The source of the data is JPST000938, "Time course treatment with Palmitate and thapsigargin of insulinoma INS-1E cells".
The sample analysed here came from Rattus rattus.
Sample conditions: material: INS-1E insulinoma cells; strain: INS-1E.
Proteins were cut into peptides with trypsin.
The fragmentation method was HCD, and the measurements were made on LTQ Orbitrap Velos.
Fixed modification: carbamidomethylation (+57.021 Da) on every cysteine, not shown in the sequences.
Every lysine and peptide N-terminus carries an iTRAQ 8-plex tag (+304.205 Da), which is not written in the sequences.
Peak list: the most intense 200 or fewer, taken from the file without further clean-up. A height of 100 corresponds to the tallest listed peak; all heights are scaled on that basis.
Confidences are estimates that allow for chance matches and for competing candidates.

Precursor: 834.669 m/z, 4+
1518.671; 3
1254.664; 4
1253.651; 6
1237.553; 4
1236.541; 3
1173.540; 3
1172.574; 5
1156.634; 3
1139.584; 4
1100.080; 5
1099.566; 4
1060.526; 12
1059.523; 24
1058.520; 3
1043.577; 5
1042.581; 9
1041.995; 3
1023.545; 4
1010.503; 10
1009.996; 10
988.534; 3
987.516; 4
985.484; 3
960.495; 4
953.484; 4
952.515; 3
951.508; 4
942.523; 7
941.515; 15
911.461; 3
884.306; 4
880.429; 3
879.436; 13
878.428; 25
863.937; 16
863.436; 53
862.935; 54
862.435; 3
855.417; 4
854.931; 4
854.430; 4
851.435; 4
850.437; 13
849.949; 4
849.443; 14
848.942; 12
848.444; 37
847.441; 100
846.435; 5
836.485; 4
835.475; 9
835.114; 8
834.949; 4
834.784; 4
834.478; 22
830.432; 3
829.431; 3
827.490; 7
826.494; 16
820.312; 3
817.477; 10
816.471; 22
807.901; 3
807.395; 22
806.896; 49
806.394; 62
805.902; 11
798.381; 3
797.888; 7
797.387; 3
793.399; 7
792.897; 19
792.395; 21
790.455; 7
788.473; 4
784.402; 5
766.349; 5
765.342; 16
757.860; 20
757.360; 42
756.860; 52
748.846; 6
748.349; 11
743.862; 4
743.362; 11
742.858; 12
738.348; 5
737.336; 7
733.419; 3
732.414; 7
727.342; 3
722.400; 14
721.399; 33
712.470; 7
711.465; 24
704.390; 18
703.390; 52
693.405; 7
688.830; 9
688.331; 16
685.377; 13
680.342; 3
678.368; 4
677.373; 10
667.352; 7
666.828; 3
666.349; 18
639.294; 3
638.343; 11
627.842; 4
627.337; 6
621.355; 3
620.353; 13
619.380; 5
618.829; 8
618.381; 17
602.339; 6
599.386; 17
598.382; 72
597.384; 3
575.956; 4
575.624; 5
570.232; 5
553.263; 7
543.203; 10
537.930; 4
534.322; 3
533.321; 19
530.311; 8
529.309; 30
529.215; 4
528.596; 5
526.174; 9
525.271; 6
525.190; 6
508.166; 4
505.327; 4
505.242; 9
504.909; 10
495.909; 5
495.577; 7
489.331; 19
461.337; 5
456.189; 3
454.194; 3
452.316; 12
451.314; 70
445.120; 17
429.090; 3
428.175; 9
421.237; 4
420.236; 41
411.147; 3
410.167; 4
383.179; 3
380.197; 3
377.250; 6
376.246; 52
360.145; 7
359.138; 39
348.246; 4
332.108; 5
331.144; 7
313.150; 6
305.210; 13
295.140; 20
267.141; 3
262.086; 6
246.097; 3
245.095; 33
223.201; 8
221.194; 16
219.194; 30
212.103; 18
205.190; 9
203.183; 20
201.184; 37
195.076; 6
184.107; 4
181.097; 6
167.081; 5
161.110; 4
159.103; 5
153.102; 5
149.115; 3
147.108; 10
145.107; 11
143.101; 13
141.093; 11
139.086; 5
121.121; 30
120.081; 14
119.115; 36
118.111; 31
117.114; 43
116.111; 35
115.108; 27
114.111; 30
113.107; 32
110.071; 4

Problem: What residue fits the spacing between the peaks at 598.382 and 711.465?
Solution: Observed difference: 113.083. Matching residue: leucine or isoleucine (L/I). Residue mass: 113.084.

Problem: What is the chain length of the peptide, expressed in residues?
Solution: Its length is 23 residues.

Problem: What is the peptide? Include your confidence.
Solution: ALENDPDCRHVIPM(ox)NPNTDDLFK (confidence 0.99)

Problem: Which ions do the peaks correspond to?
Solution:
| m/z | ion |
|---|---|
| 110.071 | immonium H |
| 113.107 | tag reporter |
| 114.111 | tag reporter |
| 115.108 | tag reporter |
| 116.111 | tag reporter |
| 117.114 | tag reporter |
| 118.111 | tag reporter |
| 119.115 | tag reporter |
| 121.121 | tag reporter |
| 184.107 | NP-CO internal |
| 212.103 | NP internal |
| 245.095 | PM(ox) internal |
| 246.097 | PM(ox) internal M+1 |
| 262.086 | M(ox)N internal |
| 295.140 | PNT-H2O internal |
| 305.210 | tag ion |
| 313.150 | PNT internal |
| 332.108 | TDD internal |
| 348.246 | a1 |
| 359.138 | PM(ox)N internal |
| 360.145 | PM(ox)N internal M+1 |
| 376.246 | b1 |
| 377.250 | b1 M+1 |
| 428.175 | PNTD internal |
| 451.314 | y1 |
| 452.316 | y1 M+1 |
| 454.194 | CRH internal |
| 456.189 | PM(ox)NP internal |
| 461.337 | a2 |
| 489.331 | b2 |
| 504.909 | b10+++ |
| 505.242 | b10+++ M+1 |
| 529.215 | PDCR internal |
| 537.930 | b11+++ |
| 543.203 | PNTDD internal |
| 553.263 | CRHV internal |
| 570.232 | PM(ox)NPN internal |
| 575.624 | b12+++ |
| 575.956 | b12+++ M+1 |
| 598.382 | y2 |
| 599.386 | y2 M+1 |
| 618.381 | b3 |
| 618.829 | y8-NH3++ |
| 619.380 | b3 M+1 |
| 627.337 | y8++ |
| 627.842 | y8++ M+1 |
| 688.331 | b9++ |
| 688.830 | b9++ M+1 |
| 711.465 | y3 |
| 712.470 | y3 M+1 |
| 727.342 | b16+++ |
| 732.414 | b4 |
| 733.419 | b4 M+1 |
| 748.349 | b10-NH3++ |
| 748.846 | b10-NH3++ M+1 |
| 756.860 | b10++ |
| 757.360 | b10++ M+1 |
| 757.860 | b10++ M+2 |
| 765.342 | PDCRHV internal |
| 766.349 | PDCRHV internal M+1 |
| 797.387 | b11-H2O++ |
| 797.888 | b11-NH3++ |
| 798.381 | b11-NH3++ M+1 |
| 806.394 | b11++ |
| 806.896 | b11++ M+1 |
| 807.395 | b11++ M+2 |
| 807.901 | b11++ M+3 |
| 826.494 | y4 |
| 827.490 | y4 M+1 |
| 829.431 | b5-H2O |
| 830.432 | b5-H2O M+1 |
| 847.441 | b5 |
| 848.444 | b5 M+1 |
| 849.443 | b5 M+2 |
| 850.437 | b5 M+3 |
| 854.430 | b12-NH3++ |
| 854.931 | b12-NH3++ M+1 |
| 862.935 | b12++ |
| 863.436 | b12++ M+1 |
| 863.937 | b12++ M+2 |
| 911.461 | b13++ |
| 941.515 | y5 |
| 942.523 | y5 M+1 |
| 1041.995 | b15++ |
| 1042.581 | y6 |
| 1043.577 | y6 M+1 |
| 1059.523 | b7 |
| 1060.526 | b7 M+1 |
| 1139.584 | y7-NH3 |
| 1253.651 | y8 |
| 1254.664 | y8 M+1 |

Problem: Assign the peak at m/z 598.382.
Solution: m/z 598.382 is labelled y2, which refers to the last 2 residues (FK), charge 1+.

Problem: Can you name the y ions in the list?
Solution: y1, y2, y3, y4, y5, y6 and y8.